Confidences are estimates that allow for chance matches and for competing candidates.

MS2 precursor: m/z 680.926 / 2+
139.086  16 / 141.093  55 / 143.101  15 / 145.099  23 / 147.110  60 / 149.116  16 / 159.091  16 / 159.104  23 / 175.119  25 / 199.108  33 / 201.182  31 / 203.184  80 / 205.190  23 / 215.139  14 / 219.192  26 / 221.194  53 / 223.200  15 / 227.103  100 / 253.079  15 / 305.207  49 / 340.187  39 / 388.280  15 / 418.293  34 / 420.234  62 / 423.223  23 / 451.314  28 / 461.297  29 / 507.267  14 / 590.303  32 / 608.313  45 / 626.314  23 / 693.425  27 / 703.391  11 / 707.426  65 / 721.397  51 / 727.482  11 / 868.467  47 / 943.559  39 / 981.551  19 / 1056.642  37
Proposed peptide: [+304.2054]-ISEIGVVALR
How sure: strong
Modified residues: an iTRAQ 8-plex tag on the N-terminus | Molecular formula: C54[13C]7H109N16[15N]O17 | Monoisotopic mass: 1359.8393 Da | Bonds covered: 3 of 9 | From protein: Putative carboxypeptidase A1-like (C7M84_005109, A0A3R7QEK8) | Observed mass: 1359.837 Da
Fragment ions: y9+ (943.559), b1+ (418.293), y1+ (175.119), y7+ (727.482)

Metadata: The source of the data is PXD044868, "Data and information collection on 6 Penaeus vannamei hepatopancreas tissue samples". This one is from Penaeus vannamei. Proteins were digested with trypsin. Data were collected on Q Exactive HF.